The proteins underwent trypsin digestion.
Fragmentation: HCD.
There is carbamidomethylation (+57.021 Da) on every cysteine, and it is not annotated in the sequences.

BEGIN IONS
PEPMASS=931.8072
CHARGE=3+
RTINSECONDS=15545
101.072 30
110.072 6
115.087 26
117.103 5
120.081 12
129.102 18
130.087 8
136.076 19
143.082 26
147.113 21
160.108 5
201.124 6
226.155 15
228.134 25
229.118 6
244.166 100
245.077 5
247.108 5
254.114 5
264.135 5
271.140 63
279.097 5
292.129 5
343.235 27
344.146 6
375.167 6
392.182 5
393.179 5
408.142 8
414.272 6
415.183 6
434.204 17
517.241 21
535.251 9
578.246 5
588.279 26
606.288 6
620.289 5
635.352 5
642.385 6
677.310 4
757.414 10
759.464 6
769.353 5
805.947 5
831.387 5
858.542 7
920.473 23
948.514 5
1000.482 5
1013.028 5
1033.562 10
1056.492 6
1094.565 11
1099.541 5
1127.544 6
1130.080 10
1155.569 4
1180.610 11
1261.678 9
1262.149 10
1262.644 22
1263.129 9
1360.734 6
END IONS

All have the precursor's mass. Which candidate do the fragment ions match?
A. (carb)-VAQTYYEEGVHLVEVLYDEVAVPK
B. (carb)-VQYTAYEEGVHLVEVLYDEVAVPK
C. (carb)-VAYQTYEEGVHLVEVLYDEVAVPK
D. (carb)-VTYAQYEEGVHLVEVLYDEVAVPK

Choice B ((carb)-VQYTAYEEGVHLVEVLYDEVAVPK).

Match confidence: high
Fragment assignments: y1 = 147.113; y2 = 244.166; y3 = 343.235; y4 = 414.272; y6 = 642.385; y7 = 757.414; y8 = 920.473; y9 = 1033.562; y11 = 1261.678; y12 = 1360.734; y14^2 = 805.947; y17^2 = 948.514; y18^2 = 1013.028; y19^2 = 1094.565; y20^2 = 1130.080; y21^2 = 1180.610; y22^2 = 1262.149; b1 = 143.082; b2 = 271.140; b3 = 434.204; b4 = 535.251; b5 = 606.288; b6 = 769.353; b14^2 = 831.387; y1-18 = 129.102; y1-17 = 130.087; y2-18 = 226.155; b2-17 = 254.114; b4-18 = 517.241; b5-18 = 588.279; a1 = 115.087; internal VE-28 = 201.124; internal VE = 229.118; internal DE = 245.077; internal QY-28 = 264.135; internal YD = 279.097; internal QY = 292.129; internal DEV = 344.146; internal QYT-18 = 375.167; internal LYD = 392.182; internal QYT = 393.179; internal YDE = 408.142; internal EEGV = 415.183; imm Q = 101.072; imm H = 110.072; imm Y = 136.076; y22^2+i = 1262.644